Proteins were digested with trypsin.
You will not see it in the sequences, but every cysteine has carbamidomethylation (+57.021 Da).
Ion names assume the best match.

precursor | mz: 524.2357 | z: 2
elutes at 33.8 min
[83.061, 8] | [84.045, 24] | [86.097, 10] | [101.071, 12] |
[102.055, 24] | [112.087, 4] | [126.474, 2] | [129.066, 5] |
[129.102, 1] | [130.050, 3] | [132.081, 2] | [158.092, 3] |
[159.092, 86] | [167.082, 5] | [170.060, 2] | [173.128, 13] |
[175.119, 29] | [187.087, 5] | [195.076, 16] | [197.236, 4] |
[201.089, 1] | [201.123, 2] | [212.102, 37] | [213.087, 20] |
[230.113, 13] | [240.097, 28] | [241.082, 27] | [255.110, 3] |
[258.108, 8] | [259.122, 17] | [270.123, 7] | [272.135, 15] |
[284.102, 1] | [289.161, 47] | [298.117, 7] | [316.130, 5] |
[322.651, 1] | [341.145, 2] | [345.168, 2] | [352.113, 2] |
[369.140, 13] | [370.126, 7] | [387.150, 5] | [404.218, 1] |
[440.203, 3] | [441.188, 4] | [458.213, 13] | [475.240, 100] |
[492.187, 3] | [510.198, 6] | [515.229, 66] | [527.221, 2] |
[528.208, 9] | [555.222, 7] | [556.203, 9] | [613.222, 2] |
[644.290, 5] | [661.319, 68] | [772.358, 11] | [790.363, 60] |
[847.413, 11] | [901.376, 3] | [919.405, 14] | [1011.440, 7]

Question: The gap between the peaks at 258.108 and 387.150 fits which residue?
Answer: The observed gap, 129.042, agrees with the residue mass of glutamate (E), 129.043.

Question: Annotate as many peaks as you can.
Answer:
| m/z | ion |
|---|---|
| 175.119 | y1 +R |
| 289.161 | y2 +N |
| 475.240 | y3 +W |
| 661.319 | y4 +W |
| 790.363 | y5 +E |
| 919.405 | y6 +E |
| 258.108 | b2 +QE |
| 387.150 | b3 +E |
| 158.092 | y1-NH3 |
| 272.135 | y2-NH3 |
| 458.213 | y3-NH3 |
| 644.290 | y4-NH3 |
| 322.651 | y4-NH3++ |
| 772.358 | y5-H2O |
| 240.097 | b2-H2O |
| 241.082 | b2-NH3 |
| 369.140 | b3-H2O |
| 370.126 | b3-NH3 |
| 555.222 | b4-H2O |
| 556.203 | b4-NH3 |
| 101.071 | a1 |
| 230.113 | a2 |
| 515.229 | parent-H2O++ |
| 298.117 | int. EW-H2O |
| 316.130 | int. EW |
| 84.045 | imm E-H2O |
| 102.055 | imm E |
| 112.087 | imm R-NH3 |
| 159.092 | imm W |

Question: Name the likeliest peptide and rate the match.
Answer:
#1 QEEWWNR (99%)

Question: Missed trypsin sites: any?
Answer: No missed sites.

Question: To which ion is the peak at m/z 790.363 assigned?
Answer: Ion y5 is the peak at m/z 790.363: the last 5 residues (EWWNR), charge 1+.